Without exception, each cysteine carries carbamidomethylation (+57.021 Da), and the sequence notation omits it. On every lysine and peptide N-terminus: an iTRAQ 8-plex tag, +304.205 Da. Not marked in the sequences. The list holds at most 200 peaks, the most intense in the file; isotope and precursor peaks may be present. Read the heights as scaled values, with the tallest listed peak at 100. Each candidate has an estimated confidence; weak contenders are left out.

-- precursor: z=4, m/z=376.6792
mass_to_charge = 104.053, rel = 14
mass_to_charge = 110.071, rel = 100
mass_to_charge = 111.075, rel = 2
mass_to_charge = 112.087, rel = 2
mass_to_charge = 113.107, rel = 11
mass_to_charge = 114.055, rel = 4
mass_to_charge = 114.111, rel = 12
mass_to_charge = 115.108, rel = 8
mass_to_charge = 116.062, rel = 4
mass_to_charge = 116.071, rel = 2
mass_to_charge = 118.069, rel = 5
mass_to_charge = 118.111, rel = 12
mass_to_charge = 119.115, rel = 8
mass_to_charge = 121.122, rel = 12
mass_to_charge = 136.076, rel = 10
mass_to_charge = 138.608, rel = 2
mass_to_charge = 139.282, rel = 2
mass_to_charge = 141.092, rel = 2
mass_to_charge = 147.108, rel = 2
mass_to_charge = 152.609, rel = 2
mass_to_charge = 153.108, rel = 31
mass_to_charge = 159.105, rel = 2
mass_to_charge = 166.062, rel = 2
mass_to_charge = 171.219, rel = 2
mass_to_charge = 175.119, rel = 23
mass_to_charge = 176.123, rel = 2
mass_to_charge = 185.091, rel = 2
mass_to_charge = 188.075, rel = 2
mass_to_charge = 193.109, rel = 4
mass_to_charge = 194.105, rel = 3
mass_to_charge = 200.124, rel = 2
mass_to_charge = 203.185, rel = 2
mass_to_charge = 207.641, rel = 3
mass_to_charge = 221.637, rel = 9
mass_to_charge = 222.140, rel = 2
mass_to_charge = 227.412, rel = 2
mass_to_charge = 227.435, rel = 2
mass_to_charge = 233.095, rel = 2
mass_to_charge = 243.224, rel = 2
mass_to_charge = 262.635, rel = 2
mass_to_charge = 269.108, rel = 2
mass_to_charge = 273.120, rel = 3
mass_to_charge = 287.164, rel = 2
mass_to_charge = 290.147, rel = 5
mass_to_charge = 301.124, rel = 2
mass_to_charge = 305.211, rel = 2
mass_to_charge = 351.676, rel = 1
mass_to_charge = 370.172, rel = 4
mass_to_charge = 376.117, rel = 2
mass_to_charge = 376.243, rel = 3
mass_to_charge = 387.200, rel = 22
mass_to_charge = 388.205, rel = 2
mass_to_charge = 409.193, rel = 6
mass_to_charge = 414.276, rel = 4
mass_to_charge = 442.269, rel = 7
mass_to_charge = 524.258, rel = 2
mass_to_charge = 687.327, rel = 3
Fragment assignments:
ion	m/z
y1 +R	175.119
y2 +D	290.147
y3 +P	387.200
y3²⁺	194.105
y4 +H	524.258
y4²⁺	262.635
y5 +Y	687.327
b1 +H	442.269
b1²⁺	221.637
b2²⁺ +M	287.164
b3²⁺ +E	351.676
b4²⁺ +D	409.193
y2-NH3	273.120
y3-NH3	370.172
a1	414.276
internal MED	376.117
imm(M)	104.053
imm(H)	110.071
imm(R-NH3)	112.087
imm(Y)	136.076
tag ion	305.211
reporter ion	113.107
reporter ion	114.111
reporter ion	115.108
reporter ion	118.111
reporter ion	119.115
reporter ion	121.122
imm(H) M+1	111.075
y1 M+1	176.123
b1²⁺ M+1	222.140
y3 M+1	388.205
Suggested sequence: HMEDYHPDR (99%)
Precursor error: -0.1 ppm
Intensity explained: 76%
Backbone bonds with an ion: 8 of 8
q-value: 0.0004

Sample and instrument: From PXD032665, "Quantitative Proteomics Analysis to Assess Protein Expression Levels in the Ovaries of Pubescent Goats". The sample originates from Capra hircus. Experimental condition: strain: Anhui white goat; material: ovary; itraq mix: prepubertal and pubertal ovaries. Digested with trypsin. The mass spectrometer was Q Exactive HF.